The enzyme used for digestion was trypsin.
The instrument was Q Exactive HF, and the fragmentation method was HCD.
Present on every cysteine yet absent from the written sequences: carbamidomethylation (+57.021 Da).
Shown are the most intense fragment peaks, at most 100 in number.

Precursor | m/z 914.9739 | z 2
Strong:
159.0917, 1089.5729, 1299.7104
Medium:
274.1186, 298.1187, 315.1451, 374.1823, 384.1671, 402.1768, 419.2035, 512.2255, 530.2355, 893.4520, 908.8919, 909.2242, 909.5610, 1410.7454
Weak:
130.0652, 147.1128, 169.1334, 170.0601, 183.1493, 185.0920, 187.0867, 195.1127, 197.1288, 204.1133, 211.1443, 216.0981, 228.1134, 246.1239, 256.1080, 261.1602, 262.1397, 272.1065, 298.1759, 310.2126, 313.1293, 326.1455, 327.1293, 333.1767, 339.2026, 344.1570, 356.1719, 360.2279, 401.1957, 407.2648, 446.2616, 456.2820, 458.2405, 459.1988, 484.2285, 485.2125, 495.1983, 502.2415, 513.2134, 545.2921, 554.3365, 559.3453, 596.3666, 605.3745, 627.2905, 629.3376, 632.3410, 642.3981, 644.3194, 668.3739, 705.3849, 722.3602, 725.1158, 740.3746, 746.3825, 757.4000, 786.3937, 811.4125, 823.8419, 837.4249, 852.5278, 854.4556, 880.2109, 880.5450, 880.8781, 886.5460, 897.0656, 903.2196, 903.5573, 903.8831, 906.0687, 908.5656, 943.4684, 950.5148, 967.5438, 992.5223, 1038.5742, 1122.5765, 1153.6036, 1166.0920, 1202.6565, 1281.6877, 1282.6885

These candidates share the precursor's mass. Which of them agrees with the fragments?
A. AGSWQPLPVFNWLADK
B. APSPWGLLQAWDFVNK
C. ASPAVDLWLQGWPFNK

A: AGSWQPLPVFNWLADK. Matched b and y ions per candidate: 18 for A, 4 for B and 2 for C.

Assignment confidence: near certain, 99%
Annotated peaks:
147.1128	y1
262.1397	y2
333.1767	y3
446.2616	y4
632.3410	y5
746.3825	y6
893.4520	y7
992.5223	y8
1089.5729	y9
545.2921	y9^2
1202.6565	y10
1299.7104	y11
216.0981	b3
402.1768	b4
530.2355	b5
627.2905	b6
740.3746	b7
837.4249	b8
1281.6877	y11-H2O
1282.6885	y11-NH3
1410.7454	y12-NH3
705.3849	y12-H2O^2
384.1671	b4-H2O
512.2255	b5-H2O
513.2134	b5-NH3
722.3602	b7-H2O
374.1823	a4
502.2415	a5
169.1334	int. PV-CO
183.1493	int. PL-CO
197.1288	int. PV
211.1443	int. PL
246.1239	int. SW-CO
256.1080	int. SW-H2O
274.1186	int. SW
310.2126	int. LPV
315.1451	int. WQ
339.2026	int. QPL
407.2648	int. PLPV
458.2405	int. PVFN
459.1988	int. GSWQ
554.3365	int. PLPVF
644.3194	int. PVFNW
668.3739	int. PLPVFN
757.4000	int. PVFNWL
159.0917	immonium W